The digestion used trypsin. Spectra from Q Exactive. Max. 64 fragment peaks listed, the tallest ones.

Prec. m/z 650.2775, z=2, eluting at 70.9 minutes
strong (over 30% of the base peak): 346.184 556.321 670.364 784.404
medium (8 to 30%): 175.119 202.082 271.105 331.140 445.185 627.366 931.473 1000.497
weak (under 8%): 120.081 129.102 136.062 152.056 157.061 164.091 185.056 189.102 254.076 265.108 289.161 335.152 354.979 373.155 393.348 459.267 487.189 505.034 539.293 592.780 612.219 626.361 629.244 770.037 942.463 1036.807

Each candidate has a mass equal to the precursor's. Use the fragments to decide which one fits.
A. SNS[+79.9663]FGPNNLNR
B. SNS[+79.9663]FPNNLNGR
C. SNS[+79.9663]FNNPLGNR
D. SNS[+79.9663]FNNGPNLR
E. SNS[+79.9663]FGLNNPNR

Chosen: C (SNS[+79.9663]FNNPLGNR). Matched b and y ions: 5 for A, 6 for B, 9 for C, 6 for D and 5 for E.

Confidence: almost certain
Peak identities:
* 120.081 = Imm-F
* 175.119 = y1
* 185.056 = b2-NH3
* 202.082 = b2
* 271.105 = b3-H3PO4
* 289.161 = y2
* 346.184 = y3
* 459.267 = y4
* 539.293 = y5-NH3
* 556.321 = y5
* 670.364 = y6
* 784.404 = y7
* 931.473 = y8
* 1000.497 = y9-H3PO4